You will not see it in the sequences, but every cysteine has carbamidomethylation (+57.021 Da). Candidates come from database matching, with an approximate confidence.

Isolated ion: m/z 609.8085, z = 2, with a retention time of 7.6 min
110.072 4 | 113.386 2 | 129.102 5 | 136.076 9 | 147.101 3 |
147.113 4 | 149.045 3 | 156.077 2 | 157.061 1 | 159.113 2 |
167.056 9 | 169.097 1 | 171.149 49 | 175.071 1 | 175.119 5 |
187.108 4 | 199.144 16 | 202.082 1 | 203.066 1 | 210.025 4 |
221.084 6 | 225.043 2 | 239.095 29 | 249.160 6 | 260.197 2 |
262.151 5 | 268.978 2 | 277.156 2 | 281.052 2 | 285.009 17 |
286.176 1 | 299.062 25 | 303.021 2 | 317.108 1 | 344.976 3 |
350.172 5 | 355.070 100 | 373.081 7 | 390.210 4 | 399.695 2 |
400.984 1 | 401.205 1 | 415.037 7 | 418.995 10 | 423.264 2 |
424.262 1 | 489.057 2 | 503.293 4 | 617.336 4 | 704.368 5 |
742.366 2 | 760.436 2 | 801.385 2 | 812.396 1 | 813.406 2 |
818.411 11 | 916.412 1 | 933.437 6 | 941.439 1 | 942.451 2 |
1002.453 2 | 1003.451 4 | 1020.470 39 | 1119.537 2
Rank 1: VVSDNSNLQSR
Estimated confidence: confident, 99%
Formula: C48H83N17O20
Theoretical neutral mass: 1217.6000 Da
Precursor mass error: +2.0 ppm
Backbone bonds with an ion: 10 of 10
Protein: Uncharacterized protein (CHLRE_06g308000v5, A0A2K3DRH4)
Precursor neutral mass: 1217.602 Da
Residues the ladder does not order: none
Ions assigned: 171.149 [a2] | 175.119 [y1] | 199.144 [b2] | 262.151 [y2] | 286.176 [b3] | 317.108 [int(SDN)] | 390.210 [y3] | 401.205 [b4] | 503.293 [y4] | 617.336 [y5] | 704.368 [y6] | 801.385 [y7-NH3] | 818.411 [y7] | 916.412 [y8-NH3] | 933.437 [y8] | 1002.453 [y9-H2O] | 1003.451 [y9-NH3] | 1020.470 [y9] | 1119.537 [y10]

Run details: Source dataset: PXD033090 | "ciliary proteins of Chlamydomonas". Biological source: Chlamydomonas reinhardtii. Recorded for this sample: strain: 21gr (CC-1690, mt+); genotype: wild type; material: cilia. enzyme=trypsin. The spectra come from Q Exactive HF, and fragmentation was by HCD.